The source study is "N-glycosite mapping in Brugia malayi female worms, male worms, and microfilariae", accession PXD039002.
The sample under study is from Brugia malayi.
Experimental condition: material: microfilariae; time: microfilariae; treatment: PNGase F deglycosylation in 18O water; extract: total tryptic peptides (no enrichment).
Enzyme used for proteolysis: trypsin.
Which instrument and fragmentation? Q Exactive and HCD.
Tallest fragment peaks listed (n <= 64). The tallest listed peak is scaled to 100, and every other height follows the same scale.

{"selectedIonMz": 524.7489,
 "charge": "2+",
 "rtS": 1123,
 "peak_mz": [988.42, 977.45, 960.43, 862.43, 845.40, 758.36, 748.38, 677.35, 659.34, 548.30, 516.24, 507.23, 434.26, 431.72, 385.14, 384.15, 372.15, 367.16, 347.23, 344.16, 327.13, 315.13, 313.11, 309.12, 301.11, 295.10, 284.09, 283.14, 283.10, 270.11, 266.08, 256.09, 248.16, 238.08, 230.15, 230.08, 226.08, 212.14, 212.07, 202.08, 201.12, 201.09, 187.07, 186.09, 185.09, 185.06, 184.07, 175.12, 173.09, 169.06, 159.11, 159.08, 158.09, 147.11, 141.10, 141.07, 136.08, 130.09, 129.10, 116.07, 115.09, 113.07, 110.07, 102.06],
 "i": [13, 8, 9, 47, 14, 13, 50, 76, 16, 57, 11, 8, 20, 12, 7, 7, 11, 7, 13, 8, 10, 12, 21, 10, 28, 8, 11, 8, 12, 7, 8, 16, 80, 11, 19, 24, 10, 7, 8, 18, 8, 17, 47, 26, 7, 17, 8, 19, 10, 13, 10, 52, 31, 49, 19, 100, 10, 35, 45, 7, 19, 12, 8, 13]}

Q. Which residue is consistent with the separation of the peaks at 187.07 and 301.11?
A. The residue matching the gap of 114.04 is asparagine (N), residue mass 114.04.

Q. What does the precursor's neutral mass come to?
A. Evaluating 2 × (m/z − 1.00728) gives 1047.483 Da.

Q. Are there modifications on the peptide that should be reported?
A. Modifications to report: none.

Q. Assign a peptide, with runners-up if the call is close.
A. ADNAENSVTK (0.99)

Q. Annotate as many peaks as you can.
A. {"y1": 147.11, "y2": 248.16, "y3": 347.23, "y4": 434.26, "y5": 548.30, "y6": 677.35, "y7": 748.38, "y8": 862.43, "y8++": 431.72, "y9": 977.45, "b2": 187.07, "b3": 301.11, "b4": 372.15, "y1-H2O": 129.10, "y1-NH3": 130.09, "y2-H2O": 230.15, "y6-H2O": 659.34, "y8-NH3": 845.40, "y9-NH3": 960.43, "b2-H2O": 169.06, "b3-H2O": 283.10, "b3-NH3": 284.09, "a2": 159.08, "a4": 344.16, "prec-NH3++": 516.24, "int. NA-CO": 158.09, "int. AE-CO": 173.09, "int. NS-H2O": 184.07, "int. NA": 186.09, "int. AE": 201.09, "int. VT": 201.12, "int. NS": 202.08, "int. DN": 230.08, "int. NAE": 315.13, "imm E": 102.06}

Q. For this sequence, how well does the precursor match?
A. Taking 524.7489 as the calculated m/z, the error equals 0.0 ppm.